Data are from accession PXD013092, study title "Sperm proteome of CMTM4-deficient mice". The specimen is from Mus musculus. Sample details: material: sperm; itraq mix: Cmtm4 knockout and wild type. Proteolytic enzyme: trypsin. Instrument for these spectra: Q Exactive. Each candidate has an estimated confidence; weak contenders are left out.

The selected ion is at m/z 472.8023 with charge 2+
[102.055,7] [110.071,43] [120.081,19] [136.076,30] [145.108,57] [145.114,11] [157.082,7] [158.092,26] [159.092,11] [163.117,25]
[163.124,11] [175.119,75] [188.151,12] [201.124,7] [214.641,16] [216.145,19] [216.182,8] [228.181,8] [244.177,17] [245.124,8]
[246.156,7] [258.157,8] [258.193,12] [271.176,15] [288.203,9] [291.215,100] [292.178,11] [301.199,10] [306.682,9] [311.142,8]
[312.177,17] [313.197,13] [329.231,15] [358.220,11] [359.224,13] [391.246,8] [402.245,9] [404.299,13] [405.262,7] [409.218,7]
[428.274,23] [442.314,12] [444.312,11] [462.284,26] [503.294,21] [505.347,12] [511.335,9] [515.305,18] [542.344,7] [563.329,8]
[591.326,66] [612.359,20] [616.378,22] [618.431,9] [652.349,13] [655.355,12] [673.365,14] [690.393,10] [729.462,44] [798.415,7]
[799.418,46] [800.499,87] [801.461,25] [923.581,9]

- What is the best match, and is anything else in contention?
  [+144.1021]-ALLSQLR (95%)

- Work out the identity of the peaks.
  145.108  whole tag
158.092  y1-17
175.119  y1
188.151  a1
216.145  b1
271.176  y2-17
288.203  y2
329.231  b2
442.314  b3
503.294  y4
511.335  b4-18
616.378  y5
729.462  y6

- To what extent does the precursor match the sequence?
  With a calculated m/z of 472.8041, the error comes to -3.8 ppm.

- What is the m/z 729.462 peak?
  m/z 729.462 is identified as y6, representing the last 6 residues (LLSQLR), charge 1+.

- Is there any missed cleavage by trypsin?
  Missed sites: 0.

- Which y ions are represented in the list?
  y1, y2, y4, y5 and y6.